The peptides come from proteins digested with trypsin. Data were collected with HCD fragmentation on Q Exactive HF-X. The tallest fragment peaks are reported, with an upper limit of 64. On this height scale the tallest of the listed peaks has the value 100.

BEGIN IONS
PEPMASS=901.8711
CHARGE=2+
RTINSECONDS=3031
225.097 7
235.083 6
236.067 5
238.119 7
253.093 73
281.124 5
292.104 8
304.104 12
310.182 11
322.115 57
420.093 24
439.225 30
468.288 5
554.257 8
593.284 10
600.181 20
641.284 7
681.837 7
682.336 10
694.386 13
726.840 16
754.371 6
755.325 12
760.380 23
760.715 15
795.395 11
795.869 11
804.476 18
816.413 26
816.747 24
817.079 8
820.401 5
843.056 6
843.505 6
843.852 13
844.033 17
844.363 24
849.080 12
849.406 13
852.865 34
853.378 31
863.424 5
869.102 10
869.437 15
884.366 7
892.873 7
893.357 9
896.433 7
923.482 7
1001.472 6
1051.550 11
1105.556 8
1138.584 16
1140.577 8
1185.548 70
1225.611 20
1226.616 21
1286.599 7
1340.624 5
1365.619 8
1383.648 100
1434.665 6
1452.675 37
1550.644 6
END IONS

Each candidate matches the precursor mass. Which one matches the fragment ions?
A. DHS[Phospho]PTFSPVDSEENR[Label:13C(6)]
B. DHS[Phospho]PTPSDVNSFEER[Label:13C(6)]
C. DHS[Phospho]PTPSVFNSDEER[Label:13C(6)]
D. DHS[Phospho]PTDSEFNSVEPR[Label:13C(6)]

Option: C; peptide: DHS[Phospho]PTPSVFNSDEER[Label:13C(6)]. b and y ions that find a matching peak: 9 for A, 11 for B, 14 for C and 8 for D.

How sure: 99%
Fragment annotation: 310.182: y2, 439.225: y3, 554.257: y4, 641.284: y5, 755.325: y6, 1001.472: y8, 1185.548: y10, 593.284: y10 2+, 1286.599: y11, 1383.648: y12, 1550.644: y13, 844.363: y14 2+, 253.093: b2, 420.093: b3, 1452.675: y13-H3PO4, 726.840: y13-H3PO4 2+, 235.083: b2-H2O, 322.115: b3-H3PO4, 600.181: b5-H2O, 225.097: a2, 892.873: prec-H2O 2+, 893.357: prec-NH3 2+